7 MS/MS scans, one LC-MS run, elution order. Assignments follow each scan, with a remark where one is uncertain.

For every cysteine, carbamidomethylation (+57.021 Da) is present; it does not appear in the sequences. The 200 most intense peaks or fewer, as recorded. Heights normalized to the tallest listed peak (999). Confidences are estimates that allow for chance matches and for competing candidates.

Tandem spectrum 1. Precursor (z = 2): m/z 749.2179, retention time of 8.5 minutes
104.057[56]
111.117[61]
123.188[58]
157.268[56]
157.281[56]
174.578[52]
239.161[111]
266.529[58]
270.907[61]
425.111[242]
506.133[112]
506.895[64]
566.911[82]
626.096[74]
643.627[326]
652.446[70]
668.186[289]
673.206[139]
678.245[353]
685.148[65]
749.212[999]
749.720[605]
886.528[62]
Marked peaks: -
Candidate sequences: no confident match

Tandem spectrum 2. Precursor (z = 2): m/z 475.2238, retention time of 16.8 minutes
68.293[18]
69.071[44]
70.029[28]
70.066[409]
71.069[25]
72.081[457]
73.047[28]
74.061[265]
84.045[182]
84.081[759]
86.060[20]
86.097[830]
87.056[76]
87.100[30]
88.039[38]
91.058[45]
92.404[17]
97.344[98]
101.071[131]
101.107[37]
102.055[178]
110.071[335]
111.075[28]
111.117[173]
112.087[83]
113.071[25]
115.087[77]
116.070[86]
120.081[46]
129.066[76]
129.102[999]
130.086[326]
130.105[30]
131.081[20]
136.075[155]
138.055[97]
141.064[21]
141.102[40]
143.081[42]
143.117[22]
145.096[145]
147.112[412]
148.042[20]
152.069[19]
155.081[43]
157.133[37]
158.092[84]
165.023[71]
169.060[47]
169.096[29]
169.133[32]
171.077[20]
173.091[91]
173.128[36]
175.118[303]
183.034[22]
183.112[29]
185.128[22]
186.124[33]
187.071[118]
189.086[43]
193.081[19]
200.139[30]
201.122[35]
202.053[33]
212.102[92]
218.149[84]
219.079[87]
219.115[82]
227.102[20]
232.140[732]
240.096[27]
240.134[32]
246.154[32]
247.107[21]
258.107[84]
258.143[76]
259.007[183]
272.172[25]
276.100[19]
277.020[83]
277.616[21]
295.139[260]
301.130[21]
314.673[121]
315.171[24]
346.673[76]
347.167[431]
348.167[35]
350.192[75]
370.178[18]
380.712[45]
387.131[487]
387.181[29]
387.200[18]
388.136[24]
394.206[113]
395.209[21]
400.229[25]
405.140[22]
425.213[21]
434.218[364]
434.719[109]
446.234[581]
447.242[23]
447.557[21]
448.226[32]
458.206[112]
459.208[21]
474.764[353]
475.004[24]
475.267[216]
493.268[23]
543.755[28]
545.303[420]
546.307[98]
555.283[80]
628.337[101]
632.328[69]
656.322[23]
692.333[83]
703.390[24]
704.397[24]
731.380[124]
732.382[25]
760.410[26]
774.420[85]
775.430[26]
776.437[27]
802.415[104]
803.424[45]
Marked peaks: -
Candidate sequences: none found

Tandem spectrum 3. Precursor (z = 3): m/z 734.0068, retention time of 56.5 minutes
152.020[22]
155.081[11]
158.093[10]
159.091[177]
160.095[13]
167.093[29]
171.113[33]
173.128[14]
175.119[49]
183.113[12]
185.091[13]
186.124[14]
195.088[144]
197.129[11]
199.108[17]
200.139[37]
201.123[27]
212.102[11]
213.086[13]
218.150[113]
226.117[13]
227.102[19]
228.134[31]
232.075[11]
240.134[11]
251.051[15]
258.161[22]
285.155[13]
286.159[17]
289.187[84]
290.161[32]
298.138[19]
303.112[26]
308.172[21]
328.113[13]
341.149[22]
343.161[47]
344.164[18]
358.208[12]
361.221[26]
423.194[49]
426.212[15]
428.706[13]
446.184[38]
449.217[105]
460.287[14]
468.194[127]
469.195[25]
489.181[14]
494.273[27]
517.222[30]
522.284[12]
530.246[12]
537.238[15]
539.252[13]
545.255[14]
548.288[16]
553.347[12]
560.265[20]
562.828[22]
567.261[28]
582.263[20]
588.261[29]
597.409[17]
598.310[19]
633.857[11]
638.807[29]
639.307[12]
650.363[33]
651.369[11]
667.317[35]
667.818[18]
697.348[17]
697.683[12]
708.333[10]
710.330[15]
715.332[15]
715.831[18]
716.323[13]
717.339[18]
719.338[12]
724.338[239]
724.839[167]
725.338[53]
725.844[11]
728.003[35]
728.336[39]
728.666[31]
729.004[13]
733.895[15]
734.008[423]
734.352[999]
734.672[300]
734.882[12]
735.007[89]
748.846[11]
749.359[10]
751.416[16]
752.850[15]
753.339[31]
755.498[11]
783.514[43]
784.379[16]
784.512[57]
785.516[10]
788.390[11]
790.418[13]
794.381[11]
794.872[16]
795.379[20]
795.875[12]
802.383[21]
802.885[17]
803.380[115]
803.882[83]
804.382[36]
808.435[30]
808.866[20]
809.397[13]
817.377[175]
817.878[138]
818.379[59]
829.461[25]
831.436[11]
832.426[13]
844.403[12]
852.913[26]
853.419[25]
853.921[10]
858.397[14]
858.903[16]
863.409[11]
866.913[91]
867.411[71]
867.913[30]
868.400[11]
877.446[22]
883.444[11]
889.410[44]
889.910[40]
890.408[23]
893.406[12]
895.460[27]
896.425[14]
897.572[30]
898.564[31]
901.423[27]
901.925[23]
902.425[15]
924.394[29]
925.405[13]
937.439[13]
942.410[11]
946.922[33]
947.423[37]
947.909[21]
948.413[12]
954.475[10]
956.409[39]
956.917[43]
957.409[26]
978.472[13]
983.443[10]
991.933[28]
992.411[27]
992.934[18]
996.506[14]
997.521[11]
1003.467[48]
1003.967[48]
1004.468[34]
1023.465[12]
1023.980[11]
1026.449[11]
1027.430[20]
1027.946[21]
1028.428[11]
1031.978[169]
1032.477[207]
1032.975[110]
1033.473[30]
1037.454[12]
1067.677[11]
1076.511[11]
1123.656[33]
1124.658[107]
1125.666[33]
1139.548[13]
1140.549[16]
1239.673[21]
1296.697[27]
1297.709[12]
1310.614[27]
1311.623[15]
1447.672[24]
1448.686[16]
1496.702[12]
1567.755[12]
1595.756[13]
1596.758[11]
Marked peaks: -
Candidate sequences: no reliable match

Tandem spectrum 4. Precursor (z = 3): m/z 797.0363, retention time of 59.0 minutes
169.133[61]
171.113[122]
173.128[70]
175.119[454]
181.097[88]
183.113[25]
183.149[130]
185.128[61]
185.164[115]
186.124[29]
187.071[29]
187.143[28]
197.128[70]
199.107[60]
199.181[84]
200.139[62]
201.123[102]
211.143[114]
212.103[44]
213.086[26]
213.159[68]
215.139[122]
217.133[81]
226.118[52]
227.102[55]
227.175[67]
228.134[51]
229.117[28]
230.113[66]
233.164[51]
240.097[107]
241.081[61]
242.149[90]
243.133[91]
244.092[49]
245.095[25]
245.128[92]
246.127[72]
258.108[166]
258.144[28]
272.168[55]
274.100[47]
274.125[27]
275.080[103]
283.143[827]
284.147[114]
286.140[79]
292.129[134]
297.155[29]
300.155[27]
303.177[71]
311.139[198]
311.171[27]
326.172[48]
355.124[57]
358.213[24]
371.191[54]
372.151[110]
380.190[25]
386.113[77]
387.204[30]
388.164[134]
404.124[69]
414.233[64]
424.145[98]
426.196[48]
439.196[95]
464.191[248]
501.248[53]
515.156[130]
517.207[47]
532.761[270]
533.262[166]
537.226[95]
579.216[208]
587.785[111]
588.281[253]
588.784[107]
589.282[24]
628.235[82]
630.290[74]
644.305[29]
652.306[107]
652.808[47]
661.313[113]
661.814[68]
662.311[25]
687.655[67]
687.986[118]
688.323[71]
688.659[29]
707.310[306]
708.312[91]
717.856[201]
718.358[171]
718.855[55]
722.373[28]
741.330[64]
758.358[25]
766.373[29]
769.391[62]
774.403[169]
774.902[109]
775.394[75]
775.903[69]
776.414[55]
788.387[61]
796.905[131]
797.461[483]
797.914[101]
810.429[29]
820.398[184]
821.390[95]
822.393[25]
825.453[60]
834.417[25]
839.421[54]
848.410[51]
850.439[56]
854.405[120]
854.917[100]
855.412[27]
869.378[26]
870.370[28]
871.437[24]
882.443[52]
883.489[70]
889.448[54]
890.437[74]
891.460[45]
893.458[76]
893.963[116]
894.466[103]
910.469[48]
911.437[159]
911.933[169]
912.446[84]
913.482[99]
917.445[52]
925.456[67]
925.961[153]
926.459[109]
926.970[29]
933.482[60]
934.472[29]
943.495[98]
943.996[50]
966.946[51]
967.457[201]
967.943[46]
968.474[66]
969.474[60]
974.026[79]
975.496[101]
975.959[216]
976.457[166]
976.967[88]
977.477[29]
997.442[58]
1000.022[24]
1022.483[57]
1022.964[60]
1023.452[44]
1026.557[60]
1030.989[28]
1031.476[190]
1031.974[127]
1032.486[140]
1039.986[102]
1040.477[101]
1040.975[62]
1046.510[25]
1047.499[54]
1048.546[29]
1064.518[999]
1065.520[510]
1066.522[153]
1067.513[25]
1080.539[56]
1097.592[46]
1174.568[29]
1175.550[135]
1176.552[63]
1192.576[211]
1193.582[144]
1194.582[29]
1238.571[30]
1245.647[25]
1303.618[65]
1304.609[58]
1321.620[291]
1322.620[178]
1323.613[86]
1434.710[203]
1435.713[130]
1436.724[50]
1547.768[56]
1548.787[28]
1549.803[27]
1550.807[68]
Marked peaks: -
Candidate sequences: no reliable match

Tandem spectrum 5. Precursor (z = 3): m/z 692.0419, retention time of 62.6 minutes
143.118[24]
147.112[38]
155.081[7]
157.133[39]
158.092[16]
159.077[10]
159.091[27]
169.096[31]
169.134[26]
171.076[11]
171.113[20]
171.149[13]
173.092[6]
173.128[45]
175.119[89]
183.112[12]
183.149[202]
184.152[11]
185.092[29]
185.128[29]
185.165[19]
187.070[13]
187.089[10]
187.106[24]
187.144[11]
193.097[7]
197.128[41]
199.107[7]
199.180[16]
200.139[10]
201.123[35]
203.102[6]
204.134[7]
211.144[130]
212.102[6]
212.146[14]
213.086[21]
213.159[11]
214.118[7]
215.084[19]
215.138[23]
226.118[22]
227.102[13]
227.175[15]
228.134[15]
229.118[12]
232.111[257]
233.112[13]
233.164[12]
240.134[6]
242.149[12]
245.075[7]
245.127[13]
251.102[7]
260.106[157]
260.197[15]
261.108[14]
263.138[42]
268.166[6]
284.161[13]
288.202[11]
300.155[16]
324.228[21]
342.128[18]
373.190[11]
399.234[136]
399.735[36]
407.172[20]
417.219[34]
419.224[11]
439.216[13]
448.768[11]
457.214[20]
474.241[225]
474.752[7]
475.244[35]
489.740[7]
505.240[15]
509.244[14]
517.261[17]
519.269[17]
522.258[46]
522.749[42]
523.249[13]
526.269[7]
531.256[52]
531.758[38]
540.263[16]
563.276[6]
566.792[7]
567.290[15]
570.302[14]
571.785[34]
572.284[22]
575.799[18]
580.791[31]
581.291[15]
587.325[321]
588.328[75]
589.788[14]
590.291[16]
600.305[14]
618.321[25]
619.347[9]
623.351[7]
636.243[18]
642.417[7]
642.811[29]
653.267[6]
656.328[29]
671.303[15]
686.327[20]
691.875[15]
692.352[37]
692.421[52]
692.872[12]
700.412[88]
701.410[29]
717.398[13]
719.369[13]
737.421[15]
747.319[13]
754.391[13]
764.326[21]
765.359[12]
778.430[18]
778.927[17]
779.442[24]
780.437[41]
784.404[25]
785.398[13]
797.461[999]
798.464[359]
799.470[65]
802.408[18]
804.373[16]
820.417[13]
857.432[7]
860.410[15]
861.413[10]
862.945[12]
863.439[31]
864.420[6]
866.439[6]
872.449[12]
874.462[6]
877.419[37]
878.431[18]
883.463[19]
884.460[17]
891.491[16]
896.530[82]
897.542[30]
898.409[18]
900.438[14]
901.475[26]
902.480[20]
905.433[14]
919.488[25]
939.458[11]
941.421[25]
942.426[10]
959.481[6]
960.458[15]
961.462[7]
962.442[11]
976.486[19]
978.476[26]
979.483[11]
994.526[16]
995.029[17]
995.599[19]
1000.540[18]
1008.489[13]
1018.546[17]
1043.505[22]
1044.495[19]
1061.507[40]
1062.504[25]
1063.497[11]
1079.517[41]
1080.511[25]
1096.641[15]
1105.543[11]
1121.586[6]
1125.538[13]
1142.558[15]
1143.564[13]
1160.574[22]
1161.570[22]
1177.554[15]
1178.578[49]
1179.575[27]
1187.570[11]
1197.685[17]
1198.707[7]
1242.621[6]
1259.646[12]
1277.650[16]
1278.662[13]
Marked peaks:
  143.118 int IG-CO
  158.092 y1-NH3
  169.134 int VP-CO
  171.113 int IG
  173.128 int TV-CO
  175.119 y1
  183.112 int TV-H2O
  183.149 int PI-CO
  184.152 int PI-CO 13C
  185.092 int TT-H2O
  187.144 int LT-CO
  197.128 int VP
  199.180 int II-CO
  201.123 int TV
  203.102 int TT
  211.144 int PI
  212.146 int PI 13C
  215.138 int LT
  227.175 int II
  228.134 int IGG
  232.111 a2
  233.112 a2 13C
  260.106 b2
  261.108 b2 13C
  324.228 int PII
  399.234 y8++
  399.735 y8++ 13C
  407.172 b3
  417.219 y4
  448.768 y9++
  457.214 y5-NH3
  474.241 y5
  475.244 y5 13C
  531.256 b9-NH3++
  531.758 b9-NH3++ 13C
  570.302 y6-NH3
  580.791 b10-NH3++
  581.291 b10-NH3++ 13C
  587.325 y6
  588.328 y6 13C
  700.412 y7
  701.410 y7 13C
  780.437 y8-NH3
  797.461 y8
  798.464 y8 13C
  799.470 y8 13C2
  896.530 y9
  959.481 b8-H2O
  960.458 b8-NH3
  961.462 b8-NH3 13C
  995.599 y10
  1061.507 b9-NH3
  1062.504 b9-NH3 13C
  1096.641 y11
  1160.574 b10-NH3
  1161.570 b10-NH3 13C
  1197.685 y12
  1259.646 b11-NH3
Candidate sequences:
  CVFNNKLTTVVPIIGGGQR at M+1, probable

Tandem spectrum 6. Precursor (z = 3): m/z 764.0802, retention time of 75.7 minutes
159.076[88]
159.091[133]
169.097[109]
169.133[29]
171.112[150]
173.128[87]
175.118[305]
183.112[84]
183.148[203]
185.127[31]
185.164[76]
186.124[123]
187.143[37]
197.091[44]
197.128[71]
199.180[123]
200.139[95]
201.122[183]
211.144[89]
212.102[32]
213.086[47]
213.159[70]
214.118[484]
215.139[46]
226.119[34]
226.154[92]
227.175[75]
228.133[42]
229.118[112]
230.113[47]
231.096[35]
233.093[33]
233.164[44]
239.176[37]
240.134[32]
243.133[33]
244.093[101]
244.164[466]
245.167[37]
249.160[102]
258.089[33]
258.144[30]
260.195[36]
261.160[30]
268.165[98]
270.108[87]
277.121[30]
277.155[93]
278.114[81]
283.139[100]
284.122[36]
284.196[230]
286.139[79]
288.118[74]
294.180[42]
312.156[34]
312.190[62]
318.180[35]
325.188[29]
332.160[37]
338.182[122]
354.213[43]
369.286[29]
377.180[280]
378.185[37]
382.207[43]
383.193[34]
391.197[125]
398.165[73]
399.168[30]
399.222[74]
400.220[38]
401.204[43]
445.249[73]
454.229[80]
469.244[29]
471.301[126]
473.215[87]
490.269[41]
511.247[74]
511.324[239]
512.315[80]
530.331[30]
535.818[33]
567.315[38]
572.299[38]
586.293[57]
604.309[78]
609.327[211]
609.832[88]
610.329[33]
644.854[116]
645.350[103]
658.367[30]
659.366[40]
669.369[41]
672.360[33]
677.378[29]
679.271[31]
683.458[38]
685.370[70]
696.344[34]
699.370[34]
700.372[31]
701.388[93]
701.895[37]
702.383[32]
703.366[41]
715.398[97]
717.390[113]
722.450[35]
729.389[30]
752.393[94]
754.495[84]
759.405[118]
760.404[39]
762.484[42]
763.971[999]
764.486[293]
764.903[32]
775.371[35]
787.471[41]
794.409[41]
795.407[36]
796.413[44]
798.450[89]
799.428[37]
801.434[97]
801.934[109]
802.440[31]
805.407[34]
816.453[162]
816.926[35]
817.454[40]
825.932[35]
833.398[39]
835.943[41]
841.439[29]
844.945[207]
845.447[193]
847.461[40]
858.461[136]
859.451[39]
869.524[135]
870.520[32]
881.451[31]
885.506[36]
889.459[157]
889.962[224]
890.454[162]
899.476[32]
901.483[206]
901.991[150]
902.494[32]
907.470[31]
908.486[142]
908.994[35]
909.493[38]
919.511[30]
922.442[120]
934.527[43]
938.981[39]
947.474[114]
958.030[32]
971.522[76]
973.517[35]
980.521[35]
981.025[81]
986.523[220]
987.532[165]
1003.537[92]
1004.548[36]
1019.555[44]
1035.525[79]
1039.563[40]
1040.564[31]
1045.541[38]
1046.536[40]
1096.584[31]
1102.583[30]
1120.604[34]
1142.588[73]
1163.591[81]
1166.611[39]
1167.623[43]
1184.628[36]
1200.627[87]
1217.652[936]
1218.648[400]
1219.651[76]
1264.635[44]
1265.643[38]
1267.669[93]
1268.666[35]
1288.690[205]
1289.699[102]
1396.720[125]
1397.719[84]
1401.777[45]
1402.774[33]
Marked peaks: -
Candidate sequences: no reliable match

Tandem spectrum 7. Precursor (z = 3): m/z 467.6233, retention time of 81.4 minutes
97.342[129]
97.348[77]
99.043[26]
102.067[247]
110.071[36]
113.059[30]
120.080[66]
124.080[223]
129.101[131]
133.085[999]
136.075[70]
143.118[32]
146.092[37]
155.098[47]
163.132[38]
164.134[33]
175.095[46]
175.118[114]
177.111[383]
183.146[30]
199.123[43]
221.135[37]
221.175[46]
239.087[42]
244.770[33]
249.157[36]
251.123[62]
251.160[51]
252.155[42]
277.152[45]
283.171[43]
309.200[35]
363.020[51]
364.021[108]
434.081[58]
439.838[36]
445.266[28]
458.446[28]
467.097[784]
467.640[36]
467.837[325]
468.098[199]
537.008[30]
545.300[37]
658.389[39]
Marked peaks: -
Candidate sequences: none found

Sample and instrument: Sampled organism(s): Moorella thermoacetica ATCC 39073. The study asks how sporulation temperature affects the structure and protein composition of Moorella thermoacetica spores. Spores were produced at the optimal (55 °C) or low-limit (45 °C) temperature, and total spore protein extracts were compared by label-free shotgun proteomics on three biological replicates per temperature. Spores lysed by bead beating, proteins given a short SDS-PAGE migration and in-gel trypsin digestion; nanoLC C18 75-min gradient on a Q Exactive Plus, data-dependent HCD, label-free spectral counting. Recorded for this sample: strain: ATCC 39073; material: spores; treatment: sporulation at 55 °C; medium: meat liver agar; extract: total spore protein extract. The proteins had been digested by trypsin. The fragmentation method was HCD, and the measurements were made on Exactive Plus.